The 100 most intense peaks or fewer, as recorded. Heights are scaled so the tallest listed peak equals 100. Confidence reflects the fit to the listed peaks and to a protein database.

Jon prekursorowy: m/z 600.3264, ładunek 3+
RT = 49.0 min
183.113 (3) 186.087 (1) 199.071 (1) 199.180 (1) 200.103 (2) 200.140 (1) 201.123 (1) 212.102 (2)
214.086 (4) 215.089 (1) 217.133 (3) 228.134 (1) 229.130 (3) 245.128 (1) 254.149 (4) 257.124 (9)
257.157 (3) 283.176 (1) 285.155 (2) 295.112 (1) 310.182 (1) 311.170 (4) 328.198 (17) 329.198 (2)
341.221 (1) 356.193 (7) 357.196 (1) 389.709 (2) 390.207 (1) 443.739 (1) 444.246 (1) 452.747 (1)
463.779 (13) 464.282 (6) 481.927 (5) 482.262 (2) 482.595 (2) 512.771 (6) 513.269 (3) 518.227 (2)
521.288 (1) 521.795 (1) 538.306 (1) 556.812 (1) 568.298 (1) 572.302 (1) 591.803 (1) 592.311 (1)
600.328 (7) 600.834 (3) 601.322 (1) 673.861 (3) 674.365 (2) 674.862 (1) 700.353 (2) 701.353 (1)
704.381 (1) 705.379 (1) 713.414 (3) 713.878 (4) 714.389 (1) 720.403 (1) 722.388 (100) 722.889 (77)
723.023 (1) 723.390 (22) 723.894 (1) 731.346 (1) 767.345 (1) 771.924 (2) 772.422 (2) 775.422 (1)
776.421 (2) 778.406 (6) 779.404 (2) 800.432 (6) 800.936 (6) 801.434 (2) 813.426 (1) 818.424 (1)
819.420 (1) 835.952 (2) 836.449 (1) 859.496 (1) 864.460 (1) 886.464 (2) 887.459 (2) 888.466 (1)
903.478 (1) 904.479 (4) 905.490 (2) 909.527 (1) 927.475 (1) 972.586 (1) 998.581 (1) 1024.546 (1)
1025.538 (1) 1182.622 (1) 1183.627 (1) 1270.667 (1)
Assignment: AGAGVPFSAN[Deamidated]GRPLASGIR - probable
Elemental formula: C78H127N25O24
Calculated mass: 1797.9486 Da
Precursor error: +4.9 ppm
Explained intensity: 76%
Backbone bonds with an ion: 9 of 18
Protein match: Metastasis-associated protein MTA2 (MTA2, O94776)
Location: 566-584
Observed mass: 1797.957 Da
Order not shown by the fragments: F7-S8, G11-R19
Assignments:
- 186.09: GAG internal
- 200.10: b3
- 217.13: PF-CO internal
- 228.13: AGV internal
- 229.13: a4
- 245.13: PF internal
- 254.15: GVP internal
- 257.12: b4
- 285.16: GAGV internal
- 328.20: y3-NH3
- 329.20: y3-NH3 iso1
- 356.19: b5
- 357.20: b5 iso1
- 463.78: y9²⁺
- 464.28: y9²⁺ iso1
- 518.23: PFSAN[Deamidated] internal
- 521.29: y10²⁺
- 556.81: y11²⁺
- 673.86: y13²⁺
- 674.37: y13²⁺ iso1
- 674.86: y13²⁺ iso2
- 713.88: y14-NH3²⁺
- 722.39: y14²⁺
- 722.89: y14²⁺ iso1
- 723.39: y14²⁺ iso2
- 723.89: y14²⁺ iso3
- 771.92: y15²⁺
- 772.42: y15²⁺ iso1
- 800.43: y16²⁺
- 800.94: y16²⁺ iso1
- 801.43: y16²⁺ iso2
- 835.95: y17²⁺
- 836.45: y17²⁺ iso1
- 864.46: y18²⁺
- 909.53: y9-NH3
- 1024.55: y10-NH3
- 1182.62: y12-NH3
- 1183.63: y12-NH3 iso1

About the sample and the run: Taxon: Homo sapiens. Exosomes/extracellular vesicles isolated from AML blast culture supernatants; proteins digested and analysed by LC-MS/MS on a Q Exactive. Conditions of this sample: material: exosomes (extracellular vesicles) from AML blasts; clinical group: acute myeloid leukemia; method: LC-MS/MS, Q Exactive. The method of fragmentation was HCD.